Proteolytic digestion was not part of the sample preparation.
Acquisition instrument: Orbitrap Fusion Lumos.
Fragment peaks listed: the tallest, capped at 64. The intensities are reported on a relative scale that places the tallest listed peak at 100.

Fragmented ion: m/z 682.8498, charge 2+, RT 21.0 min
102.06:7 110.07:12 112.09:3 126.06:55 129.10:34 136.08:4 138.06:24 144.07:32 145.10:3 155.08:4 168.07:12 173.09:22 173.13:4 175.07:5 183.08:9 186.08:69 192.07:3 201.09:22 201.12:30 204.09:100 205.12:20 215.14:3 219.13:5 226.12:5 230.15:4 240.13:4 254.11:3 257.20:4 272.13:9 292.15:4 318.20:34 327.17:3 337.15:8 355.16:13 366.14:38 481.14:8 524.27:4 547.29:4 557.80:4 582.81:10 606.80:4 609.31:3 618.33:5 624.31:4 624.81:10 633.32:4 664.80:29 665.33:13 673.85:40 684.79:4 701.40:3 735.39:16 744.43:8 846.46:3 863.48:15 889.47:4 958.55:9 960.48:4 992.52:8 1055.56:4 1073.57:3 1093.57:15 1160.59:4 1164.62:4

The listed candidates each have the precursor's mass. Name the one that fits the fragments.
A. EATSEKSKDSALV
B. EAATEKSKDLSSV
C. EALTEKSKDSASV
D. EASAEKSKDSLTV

B: EAATEKSKDLSSV.

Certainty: secure, 99%
Marked peaks: 102.06 (a1), 173.09 (a2), 183.08 (b2-H2O), 201.09 (b2), 205.12 (y2), 254.11 (b3-H2O), 272.13 (b3), 292.15 (y3), 355.16 (b4-H2O), 547.29 (y10++), 582.81 (y11++), 618.33 (y12++), 624.31 (b12++), 673.85 (parent-H2O++), 735.39 (y7), 846.46 (y8-NH3), 863.48 (y8), 992.52 (y9), 1055.56 (b10-H2O), 1073.57 (b10), 1093.57 (y10), 1160.59 (b11), 1164.62 (y11)